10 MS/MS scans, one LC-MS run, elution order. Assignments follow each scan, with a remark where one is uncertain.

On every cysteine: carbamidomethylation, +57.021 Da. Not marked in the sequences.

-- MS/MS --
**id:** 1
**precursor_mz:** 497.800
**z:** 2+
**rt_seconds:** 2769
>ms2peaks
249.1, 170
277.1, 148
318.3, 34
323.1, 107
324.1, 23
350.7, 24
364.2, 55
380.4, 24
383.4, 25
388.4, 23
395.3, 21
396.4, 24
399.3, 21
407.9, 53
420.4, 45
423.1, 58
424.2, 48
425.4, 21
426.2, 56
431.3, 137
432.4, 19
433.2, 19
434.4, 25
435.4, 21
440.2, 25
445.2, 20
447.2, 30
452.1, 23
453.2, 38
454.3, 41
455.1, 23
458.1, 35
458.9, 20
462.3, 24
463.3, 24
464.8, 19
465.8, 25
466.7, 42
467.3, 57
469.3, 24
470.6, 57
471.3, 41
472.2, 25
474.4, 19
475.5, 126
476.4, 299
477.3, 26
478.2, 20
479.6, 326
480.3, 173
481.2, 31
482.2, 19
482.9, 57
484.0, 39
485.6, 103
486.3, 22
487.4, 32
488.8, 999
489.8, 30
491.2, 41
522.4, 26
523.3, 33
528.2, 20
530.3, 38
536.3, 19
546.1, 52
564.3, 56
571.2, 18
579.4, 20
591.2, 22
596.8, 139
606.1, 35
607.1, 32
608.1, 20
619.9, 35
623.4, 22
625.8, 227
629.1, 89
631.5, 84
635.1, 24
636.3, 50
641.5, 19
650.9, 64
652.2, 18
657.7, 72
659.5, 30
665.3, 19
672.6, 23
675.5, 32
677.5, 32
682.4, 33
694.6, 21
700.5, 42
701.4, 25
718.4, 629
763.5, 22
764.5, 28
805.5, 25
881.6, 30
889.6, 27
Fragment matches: 318.3 -> y2, 431.3 -> y3, 530.3 -> y4, 631.5 -> y5, 718.4 -> y6, 881.6 -> y7, 277.1 -> b2, 364.2 -> b3, 564.3 -> b5, 700.5 -> y6-H2O, 447.2 -> b4-H2O, 659.5 -> b6-H2O, 249.1 -> a2, 488.8 -> parent-H2O^2, 432.4 -> y3 M+1
Peptide: IYSTVLK(carb)K (good, 85%); or IYSTVLKK(carb) (speculative, 5%)
Molecular formula: C46H79N11O13; Intensity explained: 39%; Precursor neutral mass: 993.585 Da; Residues the ladder does not order: K7-K8

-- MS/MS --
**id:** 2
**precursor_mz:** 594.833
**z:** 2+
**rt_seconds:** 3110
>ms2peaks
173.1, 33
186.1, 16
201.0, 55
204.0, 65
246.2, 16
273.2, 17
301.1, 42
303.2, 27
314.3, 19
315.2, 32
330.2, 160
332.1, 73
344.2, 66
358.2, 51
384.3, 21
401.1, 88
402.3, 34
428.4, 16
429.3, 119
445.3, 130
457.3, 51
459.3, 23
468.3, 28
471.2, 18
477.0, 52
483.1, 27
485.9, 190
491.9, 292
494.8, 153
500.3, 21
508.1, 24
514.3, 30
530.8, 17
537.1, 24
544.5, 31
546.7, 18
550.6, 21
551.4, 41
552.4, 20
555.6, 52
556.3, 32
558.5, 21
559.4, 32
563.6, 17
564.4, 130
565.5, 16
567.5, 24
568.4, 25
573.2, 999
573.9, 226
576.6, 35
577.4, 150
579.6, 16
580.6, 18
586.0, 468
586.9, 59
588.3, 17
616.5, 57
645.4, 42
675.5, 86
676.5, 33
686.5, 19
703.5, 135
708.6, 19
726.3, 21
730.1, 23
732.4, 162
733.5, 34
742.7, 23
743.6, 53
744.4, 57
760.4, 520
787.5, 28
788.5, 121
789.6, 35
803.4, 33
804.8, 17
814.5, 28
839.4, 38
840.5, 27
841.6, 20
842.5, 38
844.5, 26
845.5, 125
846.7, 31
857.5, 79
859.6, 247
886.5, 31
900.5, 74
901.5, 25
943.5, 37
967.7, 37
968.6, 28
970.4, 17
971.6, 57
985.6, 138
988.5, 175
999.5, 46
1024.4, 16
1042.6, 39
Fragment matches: 332.1 -> y3, 445.3 -> y4, 616.5 -> y5, 703.5 -> y6, 760.4 -> y7, 859.6 -> y8, 988.5 -> y9, 494.8 -> y9^2, 330.2 -> b3, 429.3 -> b4, 573.2 -> b6, 744.4 -> b7, 857.5 -> b8, 985.6 -> b9, 1042.6 -> b10, 315.2 -> y3-NH3, 842.5 -> y8-NH3, 971.6 -> y9-NH3, 485.9 -> y9-H2O^2, 468.3 -> b5-H2O, 726.3 -> b7-H2O, 173.1 -> a2, 586.0 -> parent-H2O^2
Peptide: SIEVGSK(carb)LQGK (good, 90%)
Molecular formula: C50H89N15O18; Intensity explained: 53%; Precursor neutral mass: 1187.651 Da; Residues the ladder does not order: S1-I2

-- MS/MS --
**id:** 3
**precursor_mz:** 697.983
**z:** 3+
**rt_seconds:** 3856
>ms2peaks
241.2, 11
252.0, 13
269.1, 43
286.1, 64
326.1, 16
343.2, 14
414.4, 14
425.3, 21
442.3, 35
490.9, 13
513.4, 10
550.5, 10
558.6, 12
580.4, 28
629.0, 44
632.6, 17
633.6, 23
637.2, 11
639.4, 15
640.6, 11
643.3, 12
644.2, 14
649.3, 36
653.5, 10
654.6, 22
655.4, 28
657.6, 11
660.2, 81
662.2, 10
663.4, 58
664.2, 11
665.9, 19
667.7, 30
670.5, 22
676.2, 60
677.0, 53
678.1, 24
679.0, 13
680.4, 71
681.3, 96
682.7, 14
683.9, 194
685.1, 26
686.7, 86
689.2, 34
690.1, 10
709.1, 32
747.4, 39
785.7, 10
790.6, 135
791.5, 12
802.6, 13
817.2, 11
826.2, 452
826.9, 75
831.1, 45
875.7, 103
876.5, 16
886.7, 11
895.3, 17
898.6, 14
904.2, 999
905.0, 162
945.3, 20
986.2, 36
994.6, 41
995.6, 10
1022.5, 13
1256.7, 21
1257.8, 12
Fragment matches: 747.4 -> y7, 580.4 -> y10^2, 1256.7 -> y11, 629.0 -> y11^2, 709.1 -> y12^2, 790.6 -> y13^2, 826.2 -> y14^2, 875.7 -> y15^2, 904.2 -> y16^2, 286.1 -> b2, 442.3 -> b4, 676.2 -> b6, 269.1 -> b2-NH3, 425.3 -> b4-NH3, 1257.8 -> y11 M+1
Peptide: (carb)-NKGVAYCPHCDGPLFEGK (fair, 65%); or NK(carb)GVAYCPHCDGPLFEGK (speculative, 20%); or anything else (speculative, 15%)
Precursor neutral mass: 2090.927 Da

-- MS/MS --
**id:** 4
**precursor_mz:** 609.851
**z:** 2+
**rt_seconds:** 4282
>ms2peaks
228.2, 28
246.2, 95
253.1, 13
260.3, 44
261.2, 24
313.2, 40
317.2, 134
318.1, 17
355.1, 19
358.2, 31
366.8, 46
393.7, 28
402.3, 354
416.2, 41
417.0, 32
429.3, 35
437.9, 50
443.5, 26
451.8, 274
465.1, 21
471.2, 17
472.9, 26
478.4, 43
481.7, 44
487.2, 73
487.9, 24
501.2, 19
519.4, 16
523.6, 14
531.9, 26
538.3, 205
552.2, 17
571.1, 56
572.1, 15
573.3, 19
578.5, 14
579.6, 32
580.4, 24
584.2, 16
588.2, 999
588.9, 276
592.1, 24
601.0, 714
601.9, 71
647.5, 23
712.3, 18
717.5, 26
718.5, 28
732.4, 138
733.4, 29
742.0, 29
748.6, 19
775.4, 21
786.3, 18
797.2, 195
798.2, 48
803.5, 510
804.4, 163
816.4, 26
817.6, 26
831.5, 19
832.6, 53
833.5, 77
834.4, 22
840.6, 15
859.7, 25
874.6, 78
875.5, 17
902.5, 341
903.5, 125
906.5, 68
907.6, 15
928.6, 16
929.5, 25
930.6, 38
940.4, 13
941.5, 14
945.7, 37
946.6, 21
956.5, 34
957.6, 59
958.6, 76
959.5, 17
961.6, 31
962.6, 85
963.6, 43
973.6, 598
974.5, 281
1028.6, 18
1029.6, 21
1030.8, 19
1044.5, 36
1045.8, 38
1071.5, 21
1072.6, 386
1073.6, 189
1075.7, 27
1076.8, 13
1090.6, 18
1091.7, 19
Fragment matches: 246.2 -> y2, 317.2 -> y3, 906.5 -> y9, 313.2 -> b2, 732.4 -> b6, 803.5 -> b7, 402.3 -> b7^2, 902.5 -> b8, 451.8 -> b8^2, 973.6 -> b9, 1072.6 -> b10, 228.2 -> y2-H2O, 832.6 -> y8-NH3, 956.5 -> b9-NH3, 775.4 -> a7, 601.0 -> parent-H2O^2, 733.4 -> b6 M+1, 804.4 -> b7 M+1, 903.5 -> b8 M+1, 907.6 -> y9 M+1, 974.5 -> b9 M+1, 1073.6 -> b10 M+1
Peptide: (carb)-LRGTFNAVAVK (fair, 80%); or anything else (speculative, 20%)
Precursor neutral mass: 1217.687 Da

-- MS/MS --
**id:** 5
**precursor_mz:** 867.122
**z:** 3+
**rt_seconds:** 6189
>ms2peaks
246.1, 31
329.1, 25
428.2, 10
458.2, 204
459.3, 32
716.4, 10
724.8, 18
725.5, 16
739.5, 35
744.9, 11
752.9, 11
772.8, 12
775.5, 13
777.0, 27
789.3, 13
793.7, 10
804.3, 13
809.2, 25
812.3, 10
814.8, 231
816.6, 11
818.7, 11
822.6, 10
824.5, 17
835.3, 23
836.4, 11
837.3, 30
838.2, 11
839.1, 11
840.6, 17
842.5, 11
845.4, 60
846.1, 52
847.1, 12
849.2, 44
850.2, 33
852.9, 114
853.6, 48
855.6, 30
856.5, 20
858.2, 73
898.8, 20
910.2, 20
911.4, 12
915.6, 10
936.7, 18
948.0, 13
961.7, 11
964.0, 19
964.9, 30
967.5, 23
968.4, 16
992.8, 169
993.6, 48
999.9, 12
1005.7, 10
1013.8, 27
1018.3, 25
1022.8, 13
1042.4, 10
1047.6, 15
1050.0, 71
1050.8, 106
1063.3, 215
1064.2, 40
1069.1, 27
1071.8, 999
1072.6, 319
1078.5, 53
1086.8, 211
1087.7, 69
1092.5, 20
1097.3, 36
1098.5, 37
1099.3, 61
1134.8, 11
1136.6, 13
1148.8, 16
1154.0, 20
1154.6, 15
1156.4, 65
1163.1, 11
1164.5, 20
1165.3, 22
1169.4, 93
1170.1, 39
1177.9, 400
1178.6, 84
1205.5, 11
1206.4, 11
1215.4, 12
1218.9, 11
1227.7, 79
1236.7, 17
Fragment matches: no assignments
Peptide: no confident match
Precursor neutral mass: 2598.344 Da

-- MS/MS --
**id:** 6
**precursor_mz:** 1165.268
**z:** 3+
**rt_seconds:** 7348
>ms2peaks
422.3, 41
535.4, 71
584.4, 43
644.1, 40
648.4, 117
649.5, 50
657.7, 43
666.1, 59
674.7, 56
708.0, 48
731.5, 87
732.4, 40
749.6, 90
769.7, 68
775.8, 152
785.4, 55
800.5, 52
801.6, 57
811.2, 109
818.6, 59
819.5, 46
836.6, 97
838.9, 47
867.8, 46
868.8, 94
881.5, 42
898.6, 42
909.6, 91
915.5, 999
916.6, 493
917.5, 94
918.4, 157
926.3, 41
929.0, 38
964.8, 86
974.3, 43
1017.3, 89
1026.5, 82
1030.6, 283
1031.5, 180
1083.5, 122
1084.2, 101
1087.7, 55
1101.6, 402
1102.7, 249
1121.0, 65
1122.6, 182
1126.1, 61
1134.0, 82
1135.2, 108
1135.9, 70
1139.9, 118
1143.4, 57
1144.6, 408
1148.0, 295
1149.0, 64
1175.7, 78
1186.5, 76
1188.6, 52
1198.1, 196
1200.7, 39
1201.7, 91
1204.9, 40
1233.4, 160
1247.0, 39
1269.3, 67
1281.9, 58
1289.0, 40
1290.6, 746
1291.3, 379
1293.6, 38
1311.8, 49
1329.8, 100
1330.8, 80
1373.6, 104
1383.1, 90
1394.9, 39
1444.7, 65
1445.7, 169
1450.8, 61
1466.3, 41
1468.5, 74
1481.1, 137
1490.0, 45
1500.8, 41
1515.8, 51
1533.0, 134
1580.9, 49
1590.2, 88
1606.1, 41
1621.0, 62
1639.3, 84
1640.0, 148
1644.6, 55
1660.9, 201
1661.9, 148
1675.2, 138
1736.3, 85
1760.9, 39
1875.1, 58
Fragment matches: 731.5 -> y7, 915.5 -> y9, 1030.6 -> y10, 1101.6 -> y11, 1200.7 -> y12, 1444.7 -> y14, 1660.9 -> y16, 422.3 -> b3, 535.4 -> b4, 648.4 -> b5, 749.6 -> b6, 836.6 -> b7, 1450.8 -> b12, 775.8 -> b13^2, 1621.0 -> b14, 811.2 -> b14^2, 1148.0 -> b20^2, 1290.6 -> b23^2, 800.5 -> y8-H2O, 1083.5 -> b19^2 or y11-H2O, 649.5 -> b5 M+1, 916.6 -> y9 M+1, 1031.5 -> y10 M+1, 1102.7 -> y11 M+1
Peptide: (carb)-QLHLLTSKPILYVANVSEDEVADPSGNENVAK (good, 90%)
Molecular formula: C152H245N41O53; Intensity explained: 44%; Precursor neutral mass: 3492.782 Da; Residues the ladder does not order: Q1-H3, K8-Y12, N15-V16, S17-E18, D19-E20, P24-S25, G26-K32

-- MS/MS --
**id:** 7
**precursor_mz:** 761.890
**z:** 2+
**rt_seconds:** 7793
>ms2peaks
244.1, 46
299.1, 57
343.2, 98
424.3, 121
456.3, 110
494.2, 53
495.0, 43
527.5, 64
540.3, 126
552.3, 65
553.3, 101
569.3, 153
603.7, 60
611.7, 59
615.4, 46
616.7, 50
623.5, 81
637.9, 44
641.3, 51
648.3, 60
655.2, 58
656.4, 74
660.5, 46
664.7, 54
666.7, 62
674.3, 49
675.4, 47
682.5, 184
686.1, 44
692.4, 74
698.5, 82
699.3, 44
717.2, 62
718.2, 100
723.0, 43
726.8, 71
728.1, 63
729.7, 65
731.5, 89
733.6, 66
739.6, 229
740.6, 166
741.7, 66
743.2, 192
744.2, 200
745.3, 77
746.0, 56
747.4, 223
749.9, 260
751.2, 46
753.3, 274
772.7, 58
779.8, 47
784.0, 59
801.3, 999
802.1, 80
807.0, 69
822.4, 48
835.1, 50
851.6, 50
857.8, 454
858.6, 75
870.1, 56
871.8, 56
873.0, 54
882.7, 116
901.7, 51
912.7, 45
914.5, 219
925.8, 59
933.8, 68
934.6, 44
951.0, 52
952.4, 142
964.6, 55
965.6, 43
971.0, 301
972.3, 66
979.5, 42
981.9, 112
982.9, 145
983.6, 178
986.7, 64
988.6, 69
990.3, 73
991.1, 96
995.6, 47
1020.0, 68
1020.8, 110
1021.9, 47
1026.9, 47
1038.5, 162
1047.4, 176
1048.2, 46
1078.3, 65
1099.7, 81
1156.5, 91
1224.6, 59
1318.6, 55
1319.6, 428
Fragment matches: 424.3 -> y4, 553.3 -> y5, 882.7 -> y8, 983.6 -> y9, 1224.6 -> y11, 540.3 -> b5, 641.3 -> b6, 857.8 -> b8, 971.0 -> b9, 1099.7 -> b10, 1156.5 -> b11, 1319.6 -> b12, 623.5 -> b6-H2O
Peptide: (carb)-AAIQLTESLEGYGK (good, 90%)
Molecular formula: C66H107N17O24; Intensity explained: 21%; Precursor neutral mass: 1521.765 Da; Residues the ladder does not order: A1-I3, Q4-L5, E7-S8, G13-K14

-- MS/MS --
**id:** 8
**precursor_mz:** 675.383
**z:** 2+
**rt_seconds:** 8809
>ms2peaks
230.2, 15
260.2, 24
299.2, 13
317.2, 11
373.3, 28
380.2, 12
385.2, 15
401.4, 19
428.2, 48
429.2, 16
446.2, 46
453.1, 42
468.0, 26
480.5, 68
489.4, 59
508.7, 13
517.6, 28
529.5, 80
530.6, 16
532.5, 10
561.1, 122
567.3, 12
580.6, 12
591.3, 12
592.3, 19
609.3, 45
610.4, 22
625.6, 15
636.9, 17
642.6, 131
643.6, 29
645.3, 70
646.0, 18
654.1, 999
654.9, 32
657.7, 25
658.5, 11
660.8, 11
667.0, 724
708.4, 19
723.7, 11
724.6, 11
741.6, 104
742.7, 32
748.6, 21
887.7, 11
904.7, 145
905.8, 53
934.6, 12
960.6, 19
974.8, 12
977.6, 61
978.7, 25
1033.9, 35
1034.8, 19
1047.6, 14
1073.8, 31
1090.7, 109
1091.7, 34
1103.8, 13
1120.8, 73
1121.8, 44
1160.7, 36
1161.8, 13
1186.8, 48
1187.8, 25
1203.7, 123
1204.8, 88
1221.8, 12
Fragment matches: 260.2 -> y2, 373.3 -> y3, 529.5 -> y4, 642.6 -> y5, 741.6 -> y6, 904.7 -> y7, 453.1 -> y7^2, 517.6 -> y8^2, 1120.8 -> y9, 561.1 -> y9^2, 446.2 -> b3, 609.3 -> b4, 708.4 -> b5, 977.6 -> b7, 1090.7 -> b8, 1203.7 -> b9, 428.2 -> b3-H2O, 1073.8 -> b8-NH3, 1186.8 -> b9-NH3, 429.2 -> b3-H2O M+1, 530.6 -> y4 M+1, 610.4 -> b4 M+1, 643.6 -> y5 M+1, 742.7 -> y6 M+1, 905.8 -> y7 M+1, 978.7 -> b7 M+1, 1091.7 -> b8 M+1, 1121.8 -> y9 M+1, 1187.8 -> b9-NH3 M+1, 1204.8 -> b9 M+1
Peptide: (carb)-WSEYVLRLLK (good, 90%)
Molecular formula: C64H100N16O16; Intensity explained: 41%; Precursor neutral mass: 1348.751 Da; Residues the ladder does not order: none

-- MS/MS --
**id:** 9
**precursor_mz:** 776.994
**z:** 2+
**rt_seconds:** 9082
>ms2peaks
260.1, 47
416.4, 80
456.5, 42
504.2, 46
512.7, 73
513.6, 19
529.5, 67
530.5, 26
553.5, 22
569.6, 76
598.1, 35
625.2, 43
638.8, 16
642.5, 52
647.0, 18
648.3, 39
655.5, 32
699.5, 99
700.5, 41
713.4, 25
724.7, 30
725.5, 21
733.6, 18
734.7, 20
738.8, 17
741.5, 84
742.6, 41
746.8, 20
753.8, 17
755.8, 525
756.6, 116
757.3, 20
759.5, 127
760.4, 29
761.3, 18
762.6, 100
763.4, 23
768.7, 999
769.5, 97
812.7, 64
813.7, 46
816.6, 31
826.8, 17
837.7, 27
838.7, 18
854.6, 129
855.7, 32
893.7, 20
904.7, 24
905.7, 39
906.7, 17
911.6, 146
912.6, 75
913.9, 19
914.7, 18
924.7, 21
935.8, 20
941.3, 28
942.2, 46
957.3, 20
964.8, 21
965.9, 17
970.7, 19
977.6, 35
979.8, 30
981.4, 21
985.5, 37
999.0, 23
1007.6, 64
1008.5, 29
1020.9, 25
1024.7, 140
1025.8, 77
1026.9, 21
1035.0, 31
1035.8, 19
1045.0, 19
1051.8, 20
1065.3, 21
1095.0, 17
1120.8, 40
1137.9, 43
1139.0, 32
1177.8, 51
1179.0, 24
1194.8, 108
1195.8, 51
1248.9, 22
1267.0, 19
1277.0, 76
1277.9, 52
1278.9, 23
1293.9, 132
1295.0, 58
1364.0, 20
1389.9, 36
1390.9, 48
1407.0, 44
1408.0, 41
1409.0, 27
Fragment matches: 416.4 -> y4, 529.5 -> y5, 699.5 -> y7, 812.7 -> y8, 741.5 -> b6, 854.6 -> b7, 911.6 -> b8, 1137.9 -> b10, 1194.8 -> b11, 1293.9 -> b12, 1407.0 -> b13, 1248.9 -> y12-H2O, 1007.6 -> b9-NH3, 1120.8 -> b10-NH3, 1177.8 -> b11-NH3, 1389.9 -> b13-NH3, 1024.7 -> b9 or y10, 530.5 -> y5 M+1, 700.5 -> y7 M+1, 742.6 -> b6 M+1, 855.7 -> b7 M+1, 912.6 -> b8 M+1, 1008.5 -> b9-NH3 M+1, 1139.0 -> b10 M+1, 1179.0 -> b11-NH3 M+1, 1195.8 -> b11 M+1, 1295.0 -> b12 M+1, 1408.0 -> b13 M+1
Peptide: (carb)-RSLELVIGILGVLK (fair, 70%); or anything else (speculative, 30%)
Precursor neutral mass: 1551.973 Da

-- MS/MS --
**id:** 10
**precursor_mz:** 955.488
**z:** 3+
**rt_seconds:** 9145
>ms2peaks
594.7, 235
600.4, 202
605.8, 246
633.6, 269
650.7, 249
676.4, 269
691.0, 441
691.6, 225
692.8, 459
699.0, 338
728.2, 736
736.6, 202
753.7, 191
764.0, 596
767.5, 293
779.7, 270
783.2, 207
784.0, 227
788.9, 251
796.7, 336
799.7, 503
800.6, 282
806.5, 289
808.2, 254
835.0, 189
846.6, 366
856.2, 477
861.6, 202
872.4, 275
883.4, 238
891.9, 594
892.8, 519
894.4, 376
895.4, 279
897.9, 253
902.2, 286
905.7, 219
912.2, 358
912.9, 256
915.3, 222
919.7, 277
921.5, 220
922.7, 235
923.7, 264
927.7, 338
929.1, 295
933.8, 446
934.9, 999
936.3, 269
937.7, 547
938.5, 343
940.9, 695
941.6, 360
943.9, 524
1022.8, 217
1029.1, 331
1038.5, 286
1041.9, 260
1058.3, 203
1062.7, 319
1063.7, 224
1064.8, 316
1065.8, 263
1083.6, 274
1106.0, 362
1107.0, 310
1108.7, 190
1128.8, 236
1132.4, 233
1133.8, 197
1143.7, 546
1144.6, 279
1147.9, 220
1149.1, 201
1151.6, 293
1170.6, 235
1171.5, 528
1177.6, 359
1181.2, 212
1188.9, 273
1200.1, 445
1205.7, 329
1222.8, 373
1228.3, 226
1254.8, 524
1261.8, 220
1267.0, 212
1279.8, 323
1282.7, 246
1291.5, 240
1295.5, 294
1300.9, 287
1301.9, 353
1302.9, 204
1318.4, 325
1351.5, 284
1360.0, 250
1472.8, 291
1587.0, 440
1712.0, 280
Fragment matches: 894.4 -> y7, 1064.8 -> y9, 1222.8 -> y11, 1279.8 -> y12, 783.2 -> y15^2, 1254.8 -> y23^2, 1472.8 -> b13, 872.4 -> b16^2, 1295.5 -> b24^2, 1360.0 -> b25^2, 1038.5 -> b9-H2O, 1170.6 -> b10-NH3, 1282.7 -> b11-H2O, 1065.8 -> y9 M+1
Peptide: (carb)-ILSNNEVRSMITALGTGIGEDFNLEK (fair, 70%); or ILSNNEVRSMITALGTGIGEDFNLEK(carb) (speculative, 5%); or anything else (speculative, 25%)
Precursor neutral mass: 2863.442 Da

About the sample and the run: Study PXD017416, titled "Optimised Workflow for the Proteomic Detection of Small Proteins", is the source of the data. Taxonomy: Bacillus subtilis subsp. subtilis str. 168. Cells sonicated; optional small-protein enrichment on 8.5 nm pore styrene-divinylbenzene resin; TCEP/iodoacetamide; digestion with trypsin, Lys-C or Arg-C (RapiGest in main experiment); C18 tips; nanoLC C18 20 cm; top20 CID on Orbitrap Elite or top10 HCD on Q Exactive. Conditions of this sample: strain: 168 trp+; material: cells; extract: Lys-C digest; method: LTQ Orbitrap Elite, CID. Proteolysis: trypsin. Precursor fragmentation: CID. The fragment scans are low resolution (about ±0.5 m/z).